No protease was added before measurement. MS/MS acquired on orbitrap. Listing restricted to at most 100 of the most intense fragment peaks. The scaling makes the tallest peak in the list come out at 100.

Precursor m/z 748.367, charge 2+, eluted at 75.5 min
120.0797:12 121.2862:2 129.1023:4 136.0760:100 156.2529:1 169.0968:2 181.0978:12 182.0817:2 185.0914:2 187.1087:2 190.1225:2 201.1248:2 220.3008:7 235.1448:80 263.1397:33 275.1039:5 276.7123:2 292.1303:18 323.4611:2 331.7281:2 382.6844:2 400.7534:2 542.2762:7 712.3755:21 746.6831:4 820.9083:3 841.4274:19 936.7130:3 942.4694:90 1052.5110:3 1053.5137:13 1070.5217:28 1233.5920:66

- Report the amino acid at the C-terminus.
  Tyrosine (Y)

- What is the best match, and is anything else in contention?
  YVYQTEGIRGFY
Confidence in the match: very high

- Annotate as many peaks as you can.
  120.08 immonium F | 136.08 immonium Y | 182.08 y1 | 235.14 a2 | 263.14 b2 | 292.13 internal-YQ | 542.28 y4 | 712.38 y6 | 841.43 y7 | 942.47 y8 | 1052.51 y9-H2O | 1053.51 y9-NH3 | 1070.52 y9 | 1233.59 y10

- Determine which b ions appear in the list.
  b2.

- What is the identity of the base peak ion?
  The peak at m/z 136.0760 is immonium Y: the immonium ion of tyrosine.